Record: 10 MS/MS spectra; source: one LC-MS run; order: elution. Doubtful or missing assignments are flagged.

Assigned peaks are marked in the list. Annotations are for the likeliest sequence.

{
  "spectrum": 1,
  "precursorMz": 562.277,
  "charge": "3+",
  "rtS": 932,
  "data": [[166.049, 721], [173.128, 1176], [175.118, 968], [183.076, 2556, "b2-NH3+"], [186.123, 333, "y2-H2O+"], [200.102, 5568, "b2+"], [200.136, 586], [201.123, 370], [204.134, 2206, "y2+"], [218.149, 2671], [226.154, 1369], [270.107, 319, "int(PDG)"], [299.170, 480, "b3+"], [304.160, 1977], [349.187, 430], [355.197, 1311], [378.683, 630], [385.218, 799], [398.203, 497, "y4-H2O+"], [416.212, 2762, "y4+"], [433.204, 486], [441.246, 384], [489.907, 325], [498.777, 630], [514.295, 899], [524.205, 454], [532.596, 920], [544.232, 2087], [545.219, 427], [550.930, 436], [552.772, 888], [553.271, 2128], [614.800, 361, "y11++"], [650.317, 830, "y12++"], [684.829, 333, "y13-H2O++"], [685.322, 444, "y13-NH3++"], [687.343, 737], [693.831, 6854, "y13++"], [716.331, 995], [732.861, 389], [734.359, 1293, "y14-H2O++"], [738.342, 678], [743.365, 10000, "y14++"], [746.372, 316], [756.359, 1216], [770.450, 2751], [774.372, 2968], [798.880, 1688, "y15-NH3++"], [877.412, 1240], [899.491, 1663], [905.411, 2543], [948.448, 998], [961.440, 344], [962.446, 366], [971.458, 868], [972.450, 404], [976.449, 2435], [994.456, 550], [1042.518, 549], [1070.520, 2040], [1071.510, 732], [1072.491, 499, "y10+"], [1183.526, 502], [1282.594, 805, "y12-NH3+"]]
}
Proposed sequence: AQVSARPQESSQPDGK (90%)
Mods: none | Theoretical neutral mass: 1683.8176 Da | Matched intensity: 44% | Backbone bonds with an ion: 7 of 15 | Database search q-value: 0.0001 | Source protein: Nucleolar protein 1 (Nop2, G3GUM9) | Position in protein: 651-666 | Organism: Cricetulus griseus | Residues the ladder does not order: A1-Q2, P7-Q12, P13-D14, G15-K16

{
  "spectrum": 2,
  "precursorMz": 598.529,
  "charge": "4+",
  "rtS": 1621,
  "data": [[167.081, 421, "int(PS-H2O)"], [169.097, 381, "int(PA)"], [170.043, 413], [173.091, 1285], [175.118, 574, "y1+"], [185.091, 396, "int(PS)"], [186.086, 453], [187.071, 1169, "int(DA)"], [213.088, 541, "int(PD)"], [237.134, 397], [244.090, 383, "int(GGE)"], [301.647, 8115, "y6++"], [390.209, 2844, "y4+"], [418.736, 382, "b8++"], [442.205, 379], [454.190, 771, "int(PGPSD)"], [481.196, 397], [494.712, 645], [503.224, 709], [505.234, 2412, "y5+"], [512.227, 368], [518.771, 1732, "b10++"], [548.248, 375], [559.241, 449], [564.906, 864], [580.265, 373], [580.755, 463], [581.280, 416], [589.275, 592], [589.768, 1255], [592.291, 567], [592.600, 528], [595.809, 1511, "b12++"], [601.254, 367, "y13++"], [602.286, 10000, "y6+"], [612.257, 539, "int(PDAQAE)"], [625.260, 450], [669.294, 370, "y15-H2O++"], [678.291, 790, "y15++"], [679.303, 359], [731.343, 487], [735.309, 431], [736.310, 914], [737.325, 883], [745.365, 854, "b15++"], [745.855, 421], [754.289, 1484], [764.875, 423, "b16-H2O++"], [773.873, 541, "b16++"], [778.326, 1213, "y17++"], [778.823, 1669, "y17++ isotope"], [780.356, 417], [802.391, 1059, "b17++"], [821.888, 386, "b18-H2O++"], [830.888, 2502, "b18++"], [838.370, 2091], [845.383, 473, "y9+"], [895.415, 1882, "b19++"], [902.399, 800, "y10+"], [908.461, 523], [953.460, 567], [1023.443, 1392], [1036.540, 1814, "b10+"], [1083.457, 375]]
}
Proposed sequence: KKPAPDAQAEPGPSDGGGEPDGSAR (90%)
Mods: none | Theoretical neutral mass: 2390.1098 Da | Matched intensity: 69% | Backbone bonds with an ion: 11 of 24 | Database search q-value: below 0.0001 | Source protein: LOW QUALITY PROTEIN: la-related protein 1 isoform X2 (Larp1, A0A8C2MEK4) | Position in protein: 26-50 | Organism: Cricetulus griseus | Residues the ladder does not order: K1-Q8, A9-E10, P11-G12, P13-D15, G22-A24

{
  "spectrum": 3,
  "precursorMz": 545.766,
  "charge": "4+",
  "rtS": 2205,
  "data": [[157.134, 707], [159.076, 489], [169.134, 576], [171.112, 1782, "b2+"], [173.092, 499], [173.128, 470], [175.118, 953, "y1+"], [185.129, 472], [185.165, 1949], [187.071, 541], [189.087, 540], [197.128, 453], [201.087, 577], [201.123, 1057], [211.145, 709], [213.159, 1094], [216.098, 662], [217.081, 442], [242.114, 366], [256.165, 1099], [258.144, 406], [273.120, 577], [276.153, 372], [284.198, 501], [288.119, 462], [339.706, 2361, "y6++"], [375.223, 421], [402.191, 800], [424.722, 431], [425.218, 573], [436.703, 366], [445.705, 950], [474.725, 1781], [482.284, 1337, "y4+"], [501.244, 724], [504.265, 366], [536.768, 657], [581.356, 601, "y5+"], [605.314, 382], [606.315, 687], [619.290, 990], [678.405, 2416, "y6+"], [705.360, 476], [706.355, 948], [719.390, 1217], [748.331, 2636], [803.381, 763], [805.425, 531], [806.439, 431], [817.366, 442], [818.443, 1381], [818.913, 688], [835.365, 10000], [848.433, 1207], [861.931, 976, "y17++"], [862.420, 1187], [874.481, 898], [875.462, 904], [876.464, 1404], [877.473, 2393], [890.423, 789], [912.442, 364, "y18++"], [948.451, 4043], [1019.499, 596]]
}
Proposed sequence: AVADTSSEDKGPGTGEPVAVHR (90%)
Mods: none | Theoretical neutral mass: 2179.0505 Da | Matched intensity: 16% | Backbone bonds with an ion: 7 of 21 | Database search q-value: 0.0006 | Residues the ladder does not order: A1-V2, A3-D4, S6-E16, A19-H21
Probably co-isolated: AALSEDEVEK/2 at m/z 545.76, with 256.165 -> b3+ | 375.223 -> y3+ | 504.265 -> y4+ | 619.290 -> y5+ | 748.331 -> y6+ | 835.365 -> y7+ | 948.451 -> y8+

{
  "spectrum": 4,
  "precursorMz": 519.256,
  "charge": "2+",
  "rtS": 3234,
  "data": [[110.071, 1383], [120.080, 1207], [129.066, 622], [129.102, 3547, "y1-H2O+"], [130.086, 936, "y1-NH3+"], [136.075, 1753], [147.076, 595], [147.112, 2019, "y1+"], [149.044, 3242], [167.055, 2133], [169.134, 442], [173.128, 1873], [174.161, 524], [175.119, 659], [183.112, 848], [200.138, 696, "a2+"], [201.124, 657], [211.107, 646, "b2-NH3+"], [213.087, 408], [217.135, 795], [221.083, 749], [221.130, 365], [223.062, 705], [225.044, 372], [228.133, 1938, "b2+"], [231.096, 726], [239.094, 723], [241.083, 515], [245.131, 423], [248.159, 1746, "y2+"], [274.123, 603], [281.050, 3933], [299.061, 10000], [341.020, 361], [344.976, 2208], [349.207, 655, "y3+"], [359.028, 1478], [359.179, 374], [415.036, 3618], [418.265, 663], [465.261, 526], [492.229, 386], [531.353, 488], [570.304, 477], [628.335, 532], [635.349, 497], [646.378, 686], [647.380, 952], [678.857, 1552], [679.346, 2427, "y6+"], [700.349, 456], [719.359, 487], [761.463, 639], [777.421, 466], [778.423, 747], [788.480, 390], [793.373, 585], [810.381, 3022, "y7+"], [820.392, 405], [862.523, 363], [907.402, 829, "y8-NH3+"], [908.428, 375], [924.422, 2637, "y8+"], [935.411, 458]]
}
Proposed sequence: INMC[Carbamidomethyl]GLTTK (99%)
Mods: carbamidomethylation on C4 | Theoretical neutral mass: 1036.5045 Da | Matched intensity: 27% | Backbone bonds with an ion: 6 of 8 | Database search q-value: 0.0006 | Source protein: Aspartate aminotransferase (Got1, G3GZZ0) | Position in protein: 388-396 | Organism: Cricetulus griseus | Residues the ladder does not order: C4-L6

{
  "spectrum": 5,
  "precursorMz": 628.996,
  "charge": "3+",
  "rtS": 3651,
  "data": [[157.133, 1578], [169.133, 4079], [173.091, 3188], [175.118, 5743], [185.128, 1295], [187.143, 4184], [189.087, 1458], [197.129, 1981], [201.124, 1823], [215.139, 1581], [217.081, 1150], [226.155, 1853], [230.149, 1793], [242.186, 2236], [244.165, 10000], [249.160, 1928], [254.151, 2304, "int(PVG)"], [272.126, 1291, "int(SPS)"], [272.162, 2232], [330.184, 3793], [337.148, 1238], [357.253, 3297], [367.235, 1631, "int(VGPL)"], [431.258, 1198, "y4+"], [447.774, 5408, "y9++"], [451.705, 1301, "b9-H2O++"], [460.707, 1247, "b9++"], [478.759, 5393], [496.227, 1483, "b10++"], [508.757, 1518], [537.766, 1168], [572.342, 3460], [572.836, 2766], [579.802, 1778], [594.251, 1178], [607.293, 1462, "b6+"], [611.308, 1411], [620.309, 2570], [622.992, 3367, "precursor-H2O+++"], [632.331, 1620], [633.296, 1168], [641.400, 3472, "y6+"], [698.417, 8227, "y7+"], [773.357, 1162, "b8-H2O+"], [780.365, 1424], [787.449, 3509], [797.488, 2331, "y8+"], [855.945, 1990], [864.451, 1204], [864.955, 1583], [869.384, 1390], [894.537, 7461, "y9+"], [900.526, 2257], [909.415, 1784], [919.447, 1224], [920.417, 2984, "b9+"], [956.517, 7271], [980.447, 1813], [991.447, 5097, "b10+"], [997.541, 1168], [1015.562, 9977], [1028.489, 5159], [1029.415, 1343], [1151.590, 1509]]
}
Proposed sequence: LPHGDSPSEAPVGPLGQVK (90%)
Mods: none | Theoretical neutral mass: 1883.9741 Da | Matched intensity: 29% | Backbone bonds with an ion: 7 of 18 | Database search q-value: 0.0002 | Source protein: Extended synaptotagmin-1 (Esyt1, A0A8C2MCB3) | Position in protein: 946-964 | Organism: Cricetulus griseus | Residues the ladder does not order: L1-S6, P7-E9, P14-L15, G16-K19

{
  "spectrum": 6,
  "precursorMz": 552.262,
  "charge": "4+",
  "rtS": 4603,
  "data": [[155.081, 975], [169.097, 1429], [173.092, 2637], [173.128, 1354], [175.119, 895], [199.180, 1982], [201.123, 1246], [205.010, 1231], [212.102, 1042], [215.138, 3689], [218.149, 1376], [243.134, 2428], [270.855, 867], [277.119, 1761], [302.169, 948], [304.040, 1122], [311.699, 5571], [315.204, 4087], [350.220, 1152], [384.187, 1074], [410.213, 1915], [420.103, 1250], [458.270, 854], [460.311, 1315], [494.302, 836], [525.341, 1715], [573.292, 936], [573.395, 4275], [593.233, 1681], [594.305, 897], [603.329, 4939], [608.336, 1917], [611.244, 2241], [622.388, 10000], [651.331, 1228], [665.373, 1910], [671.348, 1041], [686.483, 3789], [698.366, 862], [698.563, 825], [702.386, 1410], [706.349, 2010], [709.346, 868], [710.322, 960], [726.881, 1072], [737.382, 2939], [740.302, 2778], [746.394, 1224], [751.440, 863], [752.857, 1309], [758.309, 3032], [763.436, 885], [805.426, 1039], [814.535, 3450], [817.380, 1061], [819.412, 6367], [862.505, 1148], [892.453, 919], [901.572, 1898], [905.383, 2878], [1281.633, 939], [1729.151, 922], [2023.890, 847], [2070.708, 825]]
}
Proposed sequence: unidentified

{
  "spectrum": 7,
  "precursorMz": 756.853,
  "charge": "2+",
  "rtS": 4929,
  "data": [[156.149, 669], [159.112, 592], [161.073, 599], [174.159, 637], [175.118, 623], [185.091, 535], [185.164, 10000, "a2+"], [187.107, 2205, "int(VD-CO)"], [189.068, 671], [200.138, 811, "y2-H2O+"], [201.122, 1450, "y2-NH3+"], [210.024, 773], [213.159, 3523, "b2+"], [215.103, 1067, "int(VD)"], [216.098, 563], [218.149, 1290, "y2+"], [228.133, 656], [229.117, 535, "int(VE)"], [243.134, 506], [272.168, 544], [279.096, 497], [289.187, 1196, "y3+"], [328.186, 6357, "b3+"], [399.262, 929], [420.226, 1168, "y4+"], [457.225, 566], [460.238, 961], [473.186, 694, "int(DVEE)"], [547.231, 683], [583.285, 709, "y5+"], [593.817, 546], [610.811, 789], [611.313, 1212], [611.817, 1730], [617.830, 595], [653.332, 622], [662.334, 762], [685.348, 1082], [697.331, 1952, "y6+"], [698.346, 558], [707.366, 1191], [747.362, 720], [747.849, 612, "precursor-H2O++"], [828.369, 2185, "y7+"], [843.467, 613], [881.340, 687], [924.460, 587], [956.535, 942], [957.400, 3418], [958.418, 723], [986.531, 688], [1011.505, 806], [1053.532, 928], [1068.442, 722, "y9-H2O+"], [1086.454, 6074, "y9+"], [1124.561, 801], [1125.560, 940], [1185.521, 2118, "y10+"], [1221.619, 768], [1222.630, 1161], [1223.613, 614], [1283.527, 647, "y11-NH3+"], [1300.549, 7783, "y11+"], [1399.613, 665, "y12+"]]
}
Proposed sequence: LVDVEEMNYMAAK (99%)
Mods: none | Theoretical neutral mass: 1511.7000 Da | Matched intensity: 61% | Backbone bonds with an ion: 10 of 12 | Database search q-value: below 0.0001 | Residues the ladder does not order: A12-K13

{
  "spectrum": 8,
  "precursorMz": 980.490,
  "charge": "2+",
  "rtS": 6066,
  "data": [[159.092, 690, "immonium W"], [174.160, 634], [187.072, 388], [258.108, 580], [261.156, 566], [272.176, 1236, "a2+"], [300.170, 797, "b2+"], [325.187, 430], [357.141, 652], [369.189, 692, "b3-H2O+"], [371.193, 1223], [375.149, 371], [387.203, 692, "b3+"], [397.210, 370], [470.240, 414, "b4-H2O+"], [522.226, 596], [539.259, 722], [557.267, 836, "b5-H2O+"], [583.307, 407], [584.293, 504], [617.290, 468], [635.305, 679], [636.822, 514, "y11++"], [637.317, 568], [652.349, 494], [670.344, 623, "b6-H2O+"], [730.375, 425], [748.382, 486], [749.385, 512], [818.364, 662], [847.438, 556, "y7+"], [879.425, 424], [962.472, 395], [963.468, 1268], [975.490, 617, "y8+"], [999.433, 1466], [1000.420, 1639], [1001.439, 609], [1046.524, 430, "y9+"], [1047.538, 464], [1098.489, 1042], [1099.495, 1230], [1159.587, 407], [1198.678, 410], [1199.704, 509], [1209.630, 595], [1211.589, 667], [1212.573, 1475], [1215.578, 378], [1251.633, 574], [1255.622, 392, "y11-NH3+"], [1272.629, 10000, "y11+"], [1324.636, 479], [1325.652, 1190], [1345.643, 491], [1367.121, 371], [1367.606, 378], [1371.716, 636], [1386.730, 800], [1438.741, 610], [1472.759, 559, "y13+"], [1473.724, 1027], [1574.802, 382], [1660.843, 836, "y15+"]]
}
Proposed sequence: WLSTSIPEAQWQSSLAR (90%)
Mods: none | Theoretical neutral mass: 1958.9850 Da | Matched intensity: 39% | Backbone bonds with an ion: 7 of 16 | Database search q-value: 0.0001 | Source protein: Fatty acid synthase (Fasn, G3GXD7) | Position in protein: 712-728 | Organism: Cricetulus griseus | Residues the ladder does not order: W1-L2, S5-I6, P7-E8, W11-R17

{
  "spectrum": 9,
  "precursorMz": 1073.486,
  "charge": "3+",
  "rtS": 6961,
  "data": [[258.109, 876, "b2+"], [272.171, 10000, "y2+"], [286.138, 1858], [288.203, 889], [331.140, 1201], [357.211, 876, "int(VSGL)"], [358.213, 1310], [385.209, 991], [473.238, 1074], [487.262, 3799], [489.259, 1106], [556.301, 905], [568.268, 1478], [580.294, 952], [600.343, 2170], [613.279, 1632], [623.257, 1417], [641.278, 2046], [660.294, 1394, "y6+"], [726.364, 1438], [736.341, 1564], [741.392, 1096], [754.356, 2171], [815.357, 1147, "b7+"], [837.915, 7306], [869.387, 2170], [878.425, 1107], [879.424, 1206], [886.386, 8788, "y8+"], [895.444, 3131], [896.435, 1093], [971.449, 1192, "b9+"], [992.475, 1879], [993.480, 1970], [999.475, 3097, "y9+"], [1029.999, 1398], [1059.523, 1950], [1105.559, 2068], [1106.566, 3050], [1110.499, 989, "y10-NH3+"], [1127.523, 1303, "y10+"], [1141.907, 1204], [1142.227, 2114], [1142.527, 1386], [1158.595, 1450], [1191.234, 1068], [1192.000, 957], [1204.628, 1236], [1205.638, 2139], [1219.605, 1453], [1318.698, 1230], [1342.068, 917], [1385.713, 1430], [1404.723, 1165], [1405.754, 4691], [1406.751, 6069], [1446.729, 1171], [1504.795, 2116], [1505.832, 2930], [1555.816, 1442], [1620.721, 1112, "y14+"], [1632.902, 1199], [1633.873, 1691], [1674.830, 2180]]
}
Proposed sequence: QENQESVGVSGLEQLGC[Carbamidomethyl]EFQLPEGSEDPR (90%)
Mods: carbamidomethylation on C17 | Theoretical neutral mass: 3217.4470 Da | Matched intensity: 24% | Backbone bonds with an ion: 9 of 28 | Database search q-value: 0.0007 | Residues the ladder does not order: Q1-E2, N3-V7, G8-V9, S10-L15, G16-F19, P22-E23, G24-D27, P28-R29
Probably co-isolated: GIDVQQVSLVINYDLPTNR/2 at m/z 1072.57, with 286.138 -> b3+ | 385.209 -> b4+ | 487.262 -> y4+ | 600.343 -> y5+ | 992.475 -> y8+ | 1105.559 -> y9+ | 1204.628 -> y10+

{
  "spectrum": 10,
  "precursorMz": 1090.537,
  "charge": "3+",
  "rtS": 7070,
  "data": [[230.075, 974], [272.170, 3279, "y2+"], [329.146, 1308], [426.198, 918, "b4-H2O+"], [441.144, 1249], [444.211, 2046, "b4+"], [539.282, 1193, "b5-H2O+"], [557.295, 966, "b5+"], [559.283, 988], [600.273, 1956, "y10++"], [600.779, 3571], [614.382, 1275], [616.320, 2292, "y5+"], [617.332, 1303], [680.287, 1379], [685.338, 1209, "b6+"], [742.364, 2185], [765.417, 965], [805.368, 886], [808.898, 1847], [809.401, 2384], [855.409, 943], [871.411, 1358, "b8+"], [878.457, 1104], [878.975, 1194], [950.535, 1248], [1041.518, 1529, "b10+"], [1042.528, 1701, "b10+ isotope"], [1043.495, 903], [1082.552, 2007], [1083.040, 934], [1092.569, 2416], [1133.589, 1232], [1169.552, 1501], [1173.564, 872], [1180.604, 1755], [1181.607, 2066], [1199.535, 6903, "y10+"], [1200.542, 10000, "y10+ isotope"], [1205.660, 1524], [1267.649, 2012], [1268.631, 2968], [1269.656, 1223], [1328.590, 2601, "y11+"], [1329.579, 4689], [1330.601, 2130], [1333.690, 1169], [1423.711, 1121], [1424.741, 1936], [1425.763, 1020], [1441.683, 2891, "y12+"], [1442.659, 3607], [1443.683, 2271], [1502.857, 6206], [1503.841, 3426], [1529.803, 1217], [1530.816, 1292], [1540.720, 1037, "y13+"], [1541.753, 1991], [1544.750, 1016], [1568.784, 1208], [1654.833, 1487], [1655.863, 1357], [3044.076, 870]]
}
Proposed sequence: LDNTIQDAGLYQGQVLVIEPQNEDGTWPR (90%)
Mods: none | Theoretical neutral mass: 3268.6000 Da | Matched intensity: 33% | Backbone bonds with an ion: 11 of 28 | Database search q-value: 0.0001 | Residues the ladder does not order: L1-T4, D7-A8, G9-L10, Y11-L16, P20-D24, G25-W27, P28-R29

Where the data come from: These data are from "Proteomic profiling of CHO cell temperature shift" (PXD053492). Organism: Cricetulus griseus. The study asks how lowering culture temperature changes the proteome of a monoclonal antibody-producing CHO-K1 cell line. Shake-flask cultures were grown at 37 °C, and after 48 h some flasks were shifted to 31 °C while the others stayed at 37 °C. Cells were sampled for label-free LC-MS/MS proteomics. The sample: strain: CHO-K1 (monoclonal antibody producing); material: cells; medium: SFM-II; treatment: temperature shift to 31 °C. The protease here was trypsin. Peptides were fragmented with HCD and the spectra were recorded on Orbitrap Eclipse.